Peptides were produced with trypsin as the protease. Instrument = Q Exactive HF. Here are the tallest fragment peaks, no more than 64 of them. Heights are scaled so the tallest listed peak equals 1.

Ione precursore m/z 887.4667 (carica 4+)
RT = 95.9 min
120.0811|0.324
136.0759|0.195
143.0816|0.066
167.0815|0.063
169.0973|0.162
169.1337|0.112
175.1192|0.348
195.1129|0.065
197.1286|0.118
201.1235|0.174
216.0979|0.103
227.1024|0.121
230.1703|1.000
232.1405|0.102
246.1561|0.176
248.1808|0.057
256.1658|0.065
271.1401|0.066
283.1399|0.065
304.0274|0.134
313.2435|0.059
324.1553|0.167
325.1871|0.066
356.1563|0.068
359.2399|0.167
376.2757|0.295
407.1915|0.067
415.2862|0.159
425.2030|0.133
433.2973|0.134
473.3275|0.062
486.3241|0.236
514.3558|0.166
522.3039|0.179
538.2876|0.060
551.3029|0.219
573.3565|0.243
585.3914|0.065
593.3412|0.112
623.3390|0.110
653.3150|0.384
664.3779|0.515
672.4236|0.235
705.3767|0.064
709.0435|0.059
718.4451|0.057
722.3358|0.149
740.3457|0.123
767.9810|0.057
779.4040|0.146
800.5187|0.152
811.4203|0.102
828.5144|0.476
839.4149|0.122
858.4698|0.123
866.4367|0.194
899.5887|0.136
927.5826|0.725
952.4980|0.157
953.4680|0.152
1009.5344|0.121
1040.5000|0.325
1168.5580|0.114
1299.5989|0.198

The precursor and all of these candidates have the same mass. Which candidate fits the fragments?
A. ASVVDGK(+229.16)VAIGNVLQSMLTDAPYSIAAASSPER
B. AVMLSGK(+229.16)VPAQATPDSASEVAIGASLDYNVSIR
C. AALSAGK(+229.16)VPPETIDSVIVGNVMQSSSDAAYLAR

AALSAGK(+229.16)VPPETIDSVIVGNVMQSSSDAAYLAR, choice C.

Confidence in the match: probable
Assignments: 175.1192 -> y1; 246.1561 -> y2; 359.2399 -> y3; 522.3039 -> y4; 593.3412 -> y5; 664.3779 -> y6; 779.4040 -> y7; 866.4367 -> y8; 953.4680 -> y9; 1040.5000 -> y10; 1168.5580 -> y11; 1299.5989 -> y12; 143.0816 -> b2; 256.1658 -> b3; 828.5144 -> b7; 927.5826 -> b8; 325.1871 -> b4-H2O; 800.5187 -> a7; 899.5887 -> a8; 216.0979 -> SAG internal; 271.1401 -> VGN internal; 324.1553 -> PPE internal; 425.2030 -> PPET internal; 486.3241 -> AGK(+229.16) internal; 514.3558 -> GK(+229.16)V internal; 538.2876 -> PPETI internal; 573.3565 -> SAGK(+229.16) internal; 585.3914 -> AGK(+229.16)V internal; 653.3150 -> PPETID internal; 136.0759 -> immonium Y; 230.1703 -> intact tag